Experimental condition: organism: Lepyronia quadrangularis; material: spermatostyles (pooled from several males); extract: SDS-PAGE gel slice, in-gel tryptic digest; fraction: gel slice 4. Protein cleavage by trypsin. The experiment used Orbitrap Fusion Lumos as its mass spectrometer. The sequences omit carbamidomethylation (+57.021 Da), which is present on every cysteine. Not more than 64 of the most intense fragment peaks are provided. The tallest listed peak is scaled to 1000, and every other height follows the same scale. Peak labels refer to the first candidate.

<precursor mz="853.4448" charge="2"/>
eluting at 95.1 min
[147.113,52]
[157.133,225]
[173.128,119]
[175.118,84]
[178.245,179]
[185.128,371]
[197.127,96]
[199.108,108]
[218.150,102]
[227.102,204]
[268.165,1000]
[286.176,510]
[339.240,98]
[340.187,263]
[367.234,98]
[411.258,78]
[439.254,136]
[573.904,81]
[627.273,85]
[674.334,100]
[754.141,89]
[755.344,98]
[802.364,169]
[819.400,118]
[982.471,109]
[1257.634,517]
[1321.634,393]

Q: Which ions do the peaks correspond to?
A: 147.113 (y1), 218.150 (y2), 627.273 (y5), 755.344 (y6), 982.471 (y8), 1321.634 (y11), 185.128 (b2), 286.176 (b3), 819.400 (y7-64), 268.165 (b3-18), 367.234 (b4-18), 157.133 (a2), 197.127 (int VP), 199.108 (int PE-28), 227.102 (int PE), 340.187 (int PEL), 411.258 (int LTVP), 439.254 (int VPEL)

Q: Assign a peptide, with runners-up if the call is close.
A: ALTVPELVQQM[Oxidation]FDAK
Confidence: confident
Next best: -

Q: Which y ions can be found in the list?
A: y1, y2, y5, y6, y8 and y11.